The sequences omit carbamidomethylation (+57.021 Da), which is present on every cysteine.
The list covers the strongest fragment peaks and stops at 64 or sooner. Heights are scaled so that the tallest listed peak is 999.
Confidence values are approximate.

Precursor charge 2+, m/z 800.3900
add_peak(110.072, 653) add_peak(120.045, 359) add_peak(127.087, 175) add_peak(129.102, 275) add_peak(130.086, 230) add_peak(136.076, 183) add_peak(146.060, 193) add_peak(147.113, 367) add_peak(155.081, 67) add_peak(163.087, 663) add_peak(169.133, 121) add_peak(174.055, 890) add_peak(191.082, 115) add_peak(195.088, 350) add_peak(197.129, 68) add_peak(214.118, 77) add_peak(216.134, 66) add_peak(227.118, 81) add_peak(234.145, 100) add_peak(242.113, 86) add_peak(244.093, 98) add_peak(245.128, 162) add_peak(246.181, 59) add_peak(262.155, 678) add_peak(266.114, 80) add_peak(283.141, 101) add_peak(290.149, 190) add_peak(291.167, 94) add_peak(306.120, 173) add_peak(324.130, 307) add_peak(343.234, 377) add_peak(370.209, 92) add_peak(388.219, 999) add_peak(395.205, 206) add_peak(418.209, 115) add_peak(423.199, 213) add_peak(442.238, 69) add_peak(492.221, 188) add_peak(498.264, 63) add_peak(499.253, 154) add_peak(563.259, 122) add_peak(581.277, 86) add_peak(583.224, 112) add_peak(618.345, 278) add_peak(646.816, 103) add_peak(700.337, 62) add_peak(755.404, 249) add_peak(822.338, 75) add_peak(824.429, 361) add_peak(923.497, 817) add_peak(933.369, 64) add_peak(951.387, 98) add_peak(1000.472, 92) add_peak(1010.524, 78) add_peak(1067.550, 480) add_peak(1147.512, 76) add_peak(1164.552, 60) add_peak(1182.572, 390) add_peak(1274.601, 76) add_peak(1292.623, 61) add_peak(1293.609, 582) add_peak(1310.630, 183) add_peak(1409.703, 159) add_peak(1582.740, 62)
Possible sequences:
1) W(kyn)VQDGSPAHSSTPVK: 0.90
Modified residues: oxidation to kynurenine on W1; Monoisotopic mass: 1598.7689 Da; Precursor mass error: -2.1 ppm; Explained intensity: 52%; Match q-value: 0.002; Stretches of unproven order: P7-A8, S10-T12
Annotation: {"110.072": "imm. H", "129.102": "y1-H2O", "130.086": "y1-NH3", "147.113": "y1", "163.087": "a1", "169.133": "int. PV-CO", "197.129": "int. PV", "242.113": "int. GSP", "244.093": "int. QD", "246.181": "y2", "262.155": "a2", "290.149": "b2", "343.234": "y3", "418.209": "b3", "618.345": "y6", "646.816": "y13-H2O^2+", "755.404": "y7", "923.497": "y9", "1010.524": "y10", "1067.550": "y11", "1182.572": "y12", "1292.623": "y13-H2O", "1293.609": "y13-NH3", "1310.630": "y13", "1409.703": "y14"}

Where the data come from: Species in the dataset: Spodoptera frugiperda and Trichoplusia ni. Conditions of this sample: strain: Sf21; material: cells; extract: tryptic peptides, high pH reversed-phase prefractionated; method: MaxQuant Andromeda peak list, HCD FTMS. The peptides result from digestion with trypsin. Peaks come from MaxQuant's processed lists, in which most multiply charged fragments are given as 1+.